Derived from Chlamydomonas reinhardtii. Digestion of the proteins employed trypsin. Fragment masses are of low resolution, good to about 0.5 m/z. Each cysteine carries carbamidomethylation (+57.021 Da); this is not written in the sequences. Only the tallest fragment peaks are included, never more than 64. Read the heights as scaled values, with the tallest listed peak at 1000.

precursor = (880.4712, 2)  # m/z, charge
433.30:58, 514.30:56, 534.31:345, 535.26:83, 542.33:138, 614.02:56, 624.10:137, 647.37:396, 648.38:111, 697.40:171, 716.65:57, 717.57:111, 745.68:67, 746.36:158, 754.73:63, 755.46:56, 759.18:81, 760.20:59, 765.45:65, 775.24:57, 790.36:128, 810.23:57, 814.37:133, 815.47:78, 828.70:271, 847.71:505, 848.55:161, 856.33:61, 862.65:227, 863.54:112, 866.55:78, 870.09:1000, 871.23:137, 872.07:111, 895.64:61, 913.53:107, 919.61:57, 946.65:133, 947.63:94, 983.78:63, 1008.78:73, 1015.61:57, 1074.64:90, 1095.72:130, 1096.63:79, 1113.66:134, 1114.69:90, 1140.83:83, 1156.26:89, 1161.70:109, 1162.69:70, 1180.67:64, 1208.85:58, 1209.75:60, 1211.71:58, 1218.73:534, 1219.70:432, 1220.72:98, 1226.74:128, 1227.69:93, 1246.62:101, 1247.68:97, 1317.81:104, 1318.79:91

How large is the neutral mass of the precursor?
(m/z − 1.00728) × 2 = 1758.928 Da.

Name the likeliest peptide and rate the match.
LTDLVGSQVTVITNDGK (99%)

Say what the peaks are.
{"y4": 433.30, "y5": 534.31, "y6": 647.37, "y7": 746.36, "y8": 847.71, "y9": 946.65, "y10": 1074.64, "y11": 1161.70, "y12": 1218.73, "y13": 1317.81, "b5": 542.33, "b8": 814.37, "b9": 913.53, "b11": 1113.66, "b12": 1226.74, "b9-H2O": 895.64, "b11-H2O": 1095.72, "b12-H2O": 1208.85, "b12-NH3": 1209.75, "a5": 514.30, "y5 M+1": 535.26, "y6 M+1": 648.38, "b8 M+1": 815.47, "y8 M+1": 848.55, "y9 M+1": 947.63, "b11 M+1": 1114.69, "y11 M+1": 1162.69, "y12 M+1": 1219.70, "b12 M+1": 1227.69, "y13 M+1": 1318.79}